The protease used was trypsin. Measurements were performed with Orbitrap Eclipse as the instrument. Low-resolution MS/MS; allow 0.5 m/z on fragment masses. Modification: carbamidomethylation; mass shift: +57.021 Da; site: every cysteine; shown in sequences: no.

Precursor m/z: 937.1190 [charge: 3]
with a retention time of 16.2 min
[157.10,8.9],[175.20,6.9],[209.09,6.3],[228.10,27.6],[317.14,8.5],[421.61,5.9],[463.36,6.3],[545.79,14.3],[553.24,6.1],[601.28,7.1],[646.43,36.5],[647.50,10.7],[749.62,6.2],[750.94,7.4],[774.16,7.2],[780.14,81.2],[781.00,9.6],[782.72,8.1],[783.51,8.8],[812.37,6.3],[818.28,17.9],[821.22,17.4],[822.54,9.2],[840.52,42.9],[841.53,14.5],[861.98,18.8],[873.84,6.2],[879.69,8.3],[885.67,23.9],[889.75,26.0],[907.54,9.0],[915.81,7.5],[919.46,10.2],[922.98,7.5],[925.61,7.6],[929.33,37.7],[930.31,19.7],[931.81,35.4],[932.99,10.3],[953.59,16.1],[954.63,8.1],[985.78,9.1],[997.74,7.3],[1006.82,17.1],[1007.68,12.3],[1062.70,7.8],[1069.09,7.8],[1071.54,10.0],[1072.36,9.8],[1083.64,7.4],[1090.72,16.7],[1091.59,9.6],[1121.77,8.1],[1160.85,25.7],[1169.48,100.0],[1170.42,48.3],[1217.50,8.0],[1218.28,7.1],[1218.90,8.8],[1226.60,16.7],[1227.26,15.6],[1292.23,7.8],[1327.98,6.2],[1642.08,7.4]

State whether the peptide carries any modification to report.
No modification to report.

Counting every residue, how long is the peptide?
Residue count: 27.

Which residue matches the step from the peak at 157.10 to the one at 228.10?
They sit 71.00 apart, and that matches alanine (A) (residue mass 71.04).

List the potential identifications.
{"GVAMNPVEHPHGGGNHQHIGHPSTVSR": 0.99}

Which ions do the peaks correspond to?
{"y1": 175.20, "y6": 646.43, "y7": 783.51, "y8": 840.52, "y9": 953.59, "y10": 1090.72, "y10^2+": 545.79, "y11": 1218.90, "y16^2+": 821.22, "y17^2+": 889.75, "y19^2+": 1006.82, "y22^3+": 780.14, "b2": 157.10, "b3": 228.10, "b12": 1226.60, "b18^2+": 929.33, "b19^2+": 985.78, "y8-18": 822.54, "y19-18^2+": 997.74, "b6-17": 553.24, "a9": 907.54, "y22^2+ or b11": 1169.48, "y6 M+1": 647.50, "y8 M+1": 841.53, "y9 M+1": 954.63, "y10 M+1": 1091.59}